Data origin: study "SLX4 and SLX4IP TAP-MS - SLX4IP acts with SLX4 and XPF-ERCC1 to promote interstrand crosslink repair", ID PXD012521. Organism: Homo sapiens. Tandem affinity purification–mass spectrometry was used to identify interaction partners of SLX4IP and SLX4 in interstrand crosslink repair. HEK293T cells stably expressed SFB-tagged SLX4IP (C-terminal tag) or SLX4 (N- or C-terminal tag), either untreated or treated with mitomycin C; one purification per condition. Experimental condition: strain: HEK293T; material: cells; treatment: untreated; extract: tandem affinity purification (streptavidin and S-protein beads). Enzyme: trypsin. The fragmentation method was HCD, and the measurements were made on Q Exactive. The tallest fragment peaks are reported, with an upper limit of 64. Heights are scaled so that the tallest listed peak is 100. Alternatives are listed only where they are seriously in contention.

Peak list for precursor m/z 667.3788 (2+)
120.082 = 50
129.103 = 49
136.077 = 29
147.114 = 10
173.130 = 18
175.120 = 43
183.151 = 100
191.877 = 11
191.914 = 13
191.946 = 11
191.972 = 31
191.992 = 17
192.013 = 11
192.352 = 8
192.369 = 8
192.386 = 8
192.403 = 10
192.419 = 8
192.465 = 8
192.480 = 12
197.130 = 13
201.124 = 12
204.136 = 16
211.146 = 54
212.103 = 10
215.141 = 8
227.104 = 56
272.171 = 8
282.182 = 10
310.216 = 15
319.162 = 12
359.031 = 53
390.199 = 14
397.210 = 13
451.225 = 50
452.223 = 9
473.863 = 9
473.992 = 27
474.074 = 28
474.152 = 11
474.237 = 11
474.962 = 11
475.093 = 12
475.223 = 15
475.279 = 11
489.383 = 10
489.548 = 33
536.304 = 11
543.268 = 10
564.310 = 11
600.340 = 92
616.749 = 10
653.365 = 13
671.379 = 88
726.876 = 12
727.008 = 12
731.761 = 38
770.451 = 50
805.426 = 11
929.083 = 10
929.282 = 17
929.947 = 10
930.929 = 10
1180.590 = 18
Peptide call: (-17.03)-QLEPLVAPLADGK [very high]
Molecular formula: C61H100N14O19; Mass error: +10.6 ppm; Share of listed intensity explained: 32%; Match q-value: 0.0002; Protein match: Vam6/Vps39-like protein (VPS39, Q96JC1); Residues: 205-217; Taxon: Homo sapiens; Measured neutral mass: 1332.743 Da; Order taken from the database: Q1-P4, P8-L9
Ions assigned:
120.082 = 50 unassigned
129.103 = 49 y1-H2O
136.077 = 29 unassigned
147.114 = 10 y1
173.130 = 18 unassigned
175.120 = 43 unassigned
183.151 = 100 unassigned
191.877 = 11 unassigned
191.914 = 13 unassigned
191.946 = 11 unassigned
191.972 = 31 unassigned
191.992 = 17 unassigned
192.013 = 11 unassigned
192.352 = 8 unassigned
192.369 = 8 unassigned
192.386 = 8 unassigned
192.403 = 10 unassigned
192.419 = 8 unassigned
192.465 = 8 unassigned
192.480 = 12 unassigned
197.130 = 13 a2
201.124 = 12 unassigned
204.136 = 16 y2
211.146 = 54 unassigned
212.103 = 10 unassigned
215.141 = 8 unassigned
227.104 = 56 unassigned
272.171 = 8 unassigned
282.182 = 10 int(APL)
310.216 = 15 int(PLV)
319.162 = 12 y3
359.031 = 53 unassigned
390.199 = 14 y4
397.210 = 13 int(PLAD)
451.225 = 50 b4
452.223 = 9 unassigned
473.863 = 9 unassigned
473.992 = 27 unassigned
474.074 = 28 unassigned
474.152 = 11 unassigned
474.237 = 11 unassigned
474.962 = 11 unassigned
475.093 = 12 unassigned
475.223 = 15 unassigned
475.279 = 11 unassigned
489.383 = 10 unassigned
489.548 = 33 unassigned
536.304 = 11 unassigned
543.268 = 10 unassigned
564.310 = 11 b5
600.340 = 92 y6
616.749 = 10 unassigned
653.365 = 13 y7-H2O
671.379 = 88 y7
726.876 = 12 unassigned
727.008 = 12 unassigned
731.761 = 38 unassigned
770.451 = 50 y8
805.426 = 11 unassigned
929.083 = 10 unassigned
929.282 = 17 unassigned
929.947 = 10 unassigned
930.929 = 10 unassigned
1180.590 = 18 unassigned